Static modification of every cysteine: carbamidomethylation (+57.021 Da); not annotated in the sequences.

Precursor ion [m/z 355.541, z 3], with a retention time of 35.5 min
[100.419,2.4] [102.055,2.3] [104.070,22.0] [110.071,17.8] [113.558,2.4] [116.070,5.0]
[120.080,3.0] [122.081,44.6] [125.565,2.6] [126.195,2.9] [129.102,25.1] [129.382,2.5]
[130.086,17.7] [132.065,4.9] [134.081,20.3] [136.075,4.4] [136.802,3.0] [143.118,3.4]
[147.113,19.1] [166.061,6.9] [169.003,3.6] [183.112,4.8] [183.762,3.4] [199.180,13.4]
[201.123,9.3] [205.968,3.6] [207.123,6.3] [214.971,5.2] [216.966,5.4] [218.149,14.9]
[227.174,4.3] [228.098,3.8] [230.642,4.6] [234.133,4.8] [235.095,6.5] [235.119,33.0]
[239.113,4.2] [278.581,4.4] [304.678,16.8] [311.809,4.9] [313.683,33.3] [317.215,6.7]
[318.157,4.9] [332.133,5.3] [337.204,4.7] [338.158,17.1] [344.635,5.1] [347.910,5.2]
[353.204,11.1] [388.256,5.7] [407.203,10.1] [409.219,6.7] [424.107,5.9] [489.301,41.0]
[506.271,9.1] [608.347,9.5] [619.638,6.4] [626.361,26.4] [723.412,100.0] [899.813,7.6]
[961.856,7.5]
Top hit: ILDPHTAVAK (confident)
Modified residues: none
Calculated monoisotopic mass: 1063.6026 Da
Matched intensity: 63%
Cleavages seen: 8 of 9
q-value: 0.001
Organism: Homo sapiens
Stretches of unproven order: none
Peak assignments:
147.113	y1
218.149	y2
317.215	y3
388.256	y4
489.301	y5
626.361	y6
313.683	y6^2
723.412	y7
227.174	b2
129.102	y1-18
130.086	y1-17
201.123	y2-17
608.347	y6-18
304.678	y6-18^2
353.204	y7-18^2
199.180	a2
207.123	PH-28 internal
235.119	PH internal
239.113	HT internal
407.203	PHTA internal
409.219	HTAV internal
506.271	PHTAV internal
110.071	imm(H)

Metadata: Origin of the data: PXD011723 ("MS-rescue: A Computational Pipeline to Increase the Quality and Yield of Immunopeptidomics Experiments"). organism=Homo sapiens. Sample preparation did not include digestion with a protease. MS/MS acquired on Orbitrap Fusion Lumos.